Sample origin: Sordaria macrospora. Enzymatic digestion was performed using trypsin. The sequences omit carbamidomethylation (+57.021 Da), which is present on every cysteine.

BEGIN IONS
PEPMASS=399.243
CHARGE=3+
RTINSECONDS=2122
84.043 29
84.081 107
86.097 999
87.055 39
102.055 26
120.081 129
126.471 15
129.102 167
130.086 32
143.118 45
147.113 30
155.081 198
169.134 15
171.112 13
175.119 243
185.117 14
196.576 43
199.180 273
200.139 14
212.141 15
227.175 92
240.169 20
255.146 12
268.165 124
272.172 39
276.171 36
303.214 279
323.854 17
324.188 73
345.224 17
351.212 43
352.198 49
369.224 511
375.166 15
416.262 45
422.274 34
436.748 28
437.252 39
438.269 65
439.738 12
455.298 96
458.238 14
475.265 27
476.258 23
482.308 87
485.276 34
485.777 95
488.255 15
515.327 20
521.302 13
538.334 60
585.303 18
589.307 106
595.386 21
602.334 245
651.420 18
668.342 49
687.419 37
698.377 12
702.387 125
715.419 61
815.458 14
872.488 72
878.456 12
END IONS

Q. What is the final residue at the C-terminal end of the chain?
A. Arginine, symbol R.

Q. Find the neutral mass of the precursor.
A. Take the m/z, subtract 1.00728, multiply what remains by 3, and you get 1194.707 Da.

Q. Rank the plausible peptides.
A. ILPGILNGDKR - 0.99

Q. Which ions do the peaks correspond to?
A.
- imm(L/I), 86.097
- y2+, 303.214
- a2+, 199.180
- y1+, 175.119
- PG internal, 155.081
- y6+, 702.387
- LPG internal, 268.165
- imm(K-NH3), 84.081
- y5+, 589.307
- b2+, 227.175
- y8+, 872.488
- GI-CO internal, 143.118
- imm(N), 87.055
- y9++, 485.276
- y8++, 436.748
- y4+, 475.265
- y9+++, 323.854
- y4-NH3+, 458.238
- y7+, 815.458
- GI internal, 171.112
Likely also present: KVLNM(+15.99)LLPPR (3+), giving y2+ 272.172, y3+ 369.224, b4+ 455.298, y4+ 482.308, b5+ 602.334, b6+ 715.419